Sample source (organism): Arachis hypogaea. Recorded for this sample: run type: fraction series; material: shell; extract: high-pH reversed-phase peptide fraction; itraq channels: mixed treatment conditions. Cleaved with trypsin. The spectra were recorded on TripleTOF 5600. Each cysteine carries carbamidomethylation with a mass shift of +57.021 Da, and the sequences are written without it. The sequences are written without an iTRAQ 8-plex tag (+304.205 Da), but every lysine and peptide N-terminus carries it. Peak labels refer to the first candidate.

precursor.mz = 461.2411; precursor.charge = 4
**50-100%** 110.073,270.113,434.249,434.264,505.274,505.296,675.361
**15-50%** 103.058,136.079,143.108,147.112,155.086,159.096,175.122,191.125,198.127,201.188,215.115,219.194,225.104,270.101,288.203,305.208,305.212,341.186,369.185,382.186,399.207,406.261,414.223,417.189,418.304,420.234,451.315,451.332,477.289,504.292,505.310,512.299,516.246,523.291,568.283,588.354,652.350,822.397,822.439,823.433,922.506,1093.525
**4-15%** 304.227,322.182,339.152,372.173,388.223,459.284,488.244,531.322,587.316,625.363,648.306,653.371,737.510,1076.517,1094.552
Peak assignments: 110.073 is immonium H; 136.079 is immonium Y; 175.122 is y_1; 305.212 is cleaved tag; 382.186 is y_3-NH3; 399.207 is y_3; 406.261 is a_1; 434.249 is b_1; 477.289 is a_2; 505.296 is b_2; 512.299 is y_4; 516.246 is int PGDVF; 523.291 is int VFYL; 652.350 is b_3; 675.361 is y_5; 822.439 is y_6; 1076.517 is y_9-NH3; 1093.525 is y_9
Sequence: EAFPGDVFYLHSR 0.99
Formula: C79[13C]7H124N21[15N]O23
Mass error: -3.4 ppm
Matched intensity: 37%
Bond coverage: 9 of 12
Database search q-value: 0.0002
Measured neutral mass: 1840.935 Da
Order not fixed by the main ion series: G5-V7, H11-S12